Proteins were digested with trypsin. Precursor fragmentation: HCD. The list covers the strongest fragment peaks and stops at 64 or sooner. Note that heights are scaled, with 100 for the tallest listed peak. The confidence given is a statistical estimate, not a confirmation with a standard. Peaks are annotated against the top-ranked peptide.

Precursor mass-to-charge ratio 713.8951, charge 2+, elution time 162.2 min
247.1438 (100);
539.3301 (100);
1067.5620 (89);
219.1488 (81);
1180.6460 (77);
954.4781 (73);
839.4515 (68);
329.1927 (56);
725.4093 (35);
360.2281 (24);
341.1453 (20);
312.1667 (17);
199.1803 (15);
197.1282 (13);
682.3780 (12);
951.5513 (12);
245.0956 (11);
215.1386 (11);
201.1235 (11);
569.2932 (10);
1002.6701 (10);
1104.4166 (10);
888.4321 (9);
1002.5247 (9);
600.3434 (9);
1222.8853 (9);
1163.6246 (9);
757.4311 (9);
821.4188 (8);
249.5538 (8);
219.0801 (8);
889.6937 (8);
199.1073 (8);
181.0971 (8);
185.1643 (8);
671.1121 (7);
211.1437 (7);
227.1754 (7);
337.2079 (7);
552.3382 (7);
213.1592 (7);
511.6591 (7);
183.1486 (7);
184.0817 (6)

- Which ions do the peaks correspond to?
  247.1438 is b2+; 539.3301 is y5+; 1067.5620 is y9+; 219.1488 is a2+; 1180.6460 is y10+; 954.4781 is y8+; 839.4515 is y7+; 329.1927 is y3+; 725.4093 is y6+; 360.2281 is b3+; 312.1667 is y3-NH3+; 199.1803 is int(II-CO); 1163.6246 is y10-NH3+; 185.1643 is int(VI-CO); 211.1437 is int(PL); 227.1754 is int(II); 213.1592 is int(VI); 183.1486 is int(PL-CO)

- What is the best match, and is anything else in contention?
  1. FVIIDNWPLPGR (confident)